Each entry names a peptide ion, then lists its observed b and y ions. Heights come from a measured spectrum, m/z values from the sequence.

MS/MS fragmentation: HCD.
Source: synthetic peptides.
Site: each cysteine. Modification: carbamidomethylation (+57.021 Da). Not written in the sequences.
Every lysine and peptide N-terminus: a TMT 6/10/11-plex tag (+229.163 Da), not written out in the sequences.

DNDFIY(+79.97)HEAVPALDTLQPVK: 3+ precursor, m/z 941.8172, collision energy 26
376.276,13 [y1]
572.397,66 [y3]
574.267,5 [b3]
607.758,7 [b7++]
655.898,26 [y10++]
672.279,26 [b8++]
700.456,15 [y4]
705.432,2 [y11++]
707.798,65 [b9++]
757.332,100 [b10++]
805.858,3 [b11++]
813.540,7 [y5]
841.377,10 [b12++]
897.919,4 [b13++]
914.587,10 [y6]
955.432,10 [b14++]
1005.956,5 [b15++]
1029.614,10 [y7]
1062.498,4 [b16++]
1077.449,4 [b6]
1126.527,24 [b17++]
1142.698,4 [y8]
1310.788,48 [y10]
1513.656,19 [b10]

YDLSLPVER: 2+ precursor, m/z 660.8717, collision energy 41
175.119,100 [y1]
304.162,8 [y2]
393.234,15 [b1]
403.230,2 [y3]
500.283,30 [y4]
508.260,77 [b2]
613.367,8 [y5]
621.345,32 [b3]
700.399,13 [y6]
708.377,87 [b4]
813.483,59 [y7]
821.461,49 [b5]
918.513,5 [b6]
928.510,16 [y8]
1017.582,3 [b7]
1146.624,6 [b8]

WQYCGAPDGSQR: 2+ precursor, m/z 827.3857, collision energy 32
175.119,20 [y1]
390.210,1 [y3]
416.250,25 [b1]
447.231,100 [y4]
544.308,23 [b2]
562.258,2 [y5]
659.311,15 [y6]
707.371,11 [b3]
730.348,3 [y7]
787.369,10 [y8]
867.402,9 [b4]
924.424,12 [b5]
947.400,11 [y9]
995.461,36 [b6]
1110.463,19 [y10]
1207.540,48 [b8]
1238.522,19 [y11]
1264.562,3 [b9]
1479.652,7 [b11]

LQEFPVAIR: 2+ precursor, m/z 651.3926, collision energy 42
175.119,100 [y1]
288.203,10 [y2]
343.254,40 [b1]
359.240,12 [y3]
416.240,2 [y7++]
458.309,2 [y4]
471.313,32 [b2]
555.361,28 [y5]
600.355,93 [b3]
702.430,36 [y6]
747.424,89 [b4]
831.472,12 [y7]
844.477,9 [b5]
943.545,25 [b6]
959.531,23 [y8]
1014.582,15 [b7]

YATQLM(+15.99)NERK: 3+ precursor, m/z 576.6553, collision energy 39
266.692,71 [y2++]
331.213,14 [y3++]
376.276,86 [y1]
388.235,41 [y4++]
393.234,54 [b1]
464.271,49 [b2]
565.318,59 [b3]
632.848,8 [y8++]
668.366,12 [y9++]
676.845,5 [b9++]
693.377,100 [b4]
806.461,29 [b5]
1352.683,10 [b9]

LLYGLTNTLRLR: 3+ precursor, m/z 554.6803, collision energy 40
175.119,42 [y1]
279.198,3 [y4++]
288.203,13 [y2]
329.722,4 [y5++]
343.254,39 [b1]
386.743,4 [y6++]
437.267,7 [y7++]
444.304,3 [y3]
456.338,59 [b2]
493.809,4 [y8++]
522.320,7 [y9++]
557.388,4 [y4]
603.851,16 [y10++]
619.402,29 [b3]
658.436,5 [y5]
660.393,21 [y11++]
676.423,100 [b4]
687.919,11 [b10++]
744.461,6 [b11++]
772.479,6 [y6]
789.507,24 [b5]
873.526,10 [y7]
890.555,7 [b6]
986.611,2 [y8]
1004.598,5 [b7]
1043.632,8 [y9]
1105.646,2 [b8]
1206.695,6 [y10]
1218.729,2 [b9]
1319.779,2 [y11]

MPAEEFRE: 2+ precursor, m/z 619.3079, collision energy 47
148.060,5 [y1]
304.162,12 [y2]
361.211,100 [b1]
451.230,59 [y3]
458.263,10 [b2]
529.301,32 [b3]
580.273,19 [y4]
658.343,40 [b4]
709.315,5 [y5]
780.352,8 [y6]
787.386,19 [b5]
877.405,24 [y7]

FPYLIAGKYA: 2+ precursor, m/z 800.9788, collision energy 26
377.239,73 [b1]
612.863,6 [y9++]
637.355,7 [b3]
667.398,12 [y4]
674.923,11 [b8++]
738.435,26 [y5]
750.439,14 [b4]
756.455,14 [b9++]
851.519,14 [y6]
863.523,13 [b5]
934.560,10 [b6]
964.603,7 [y7]
1127.666,6 [y8]
1224.719,100 [y9]

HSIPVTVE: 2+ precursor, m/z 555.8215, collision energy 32
148.060,12 [y1]
247.129,23 [y2]
332.703,13 [b4++]
348.177,5 [y3]
367.229,7 [b1]
382.237,14 [b5++]
432.761,20 [b6++]
447.245,4 [y4]
454.261,18 [b2]
544.298,10 [y5]
567.345,100 [b3]
763.466,27 [b5]
864.514,17 [b6]

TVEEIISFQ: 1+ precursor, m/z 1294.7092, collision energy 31
147.076,2 [y1]
294.145,2 [y2]
331.218,10 [b1]
430.286,11 [b2]
559.329,21 [b3]
688.371,100 [b4]
801.456,94 [b5]
914.540,58 [b6]
1001.572,33 [b7]
1148.640,4 [b8]

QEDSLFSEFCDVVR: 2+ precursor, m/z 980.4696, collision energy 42
175.119,100 [y1]
274.187,16 [y2]
358.229,44 [b1]
373.256,94 [y3]
487.271,23 [b2]
488.283,16 [y4]
602.298,74 [b3]
648.313,6 [y5]
689.330,43 [b4]
795.382,20 [y6]
802.414,45 [b5]
924.424,3 [y7]
949.483,15 [b6]
1011.456,9 [y8]
1036.515,8 [b7]
1158.525,5 [y9]
1165.557,9 [b8]
1271.609,3 [y10]
1312.626,2 [b9]
1358.641,16 [y11]
1473.668,3 [y12]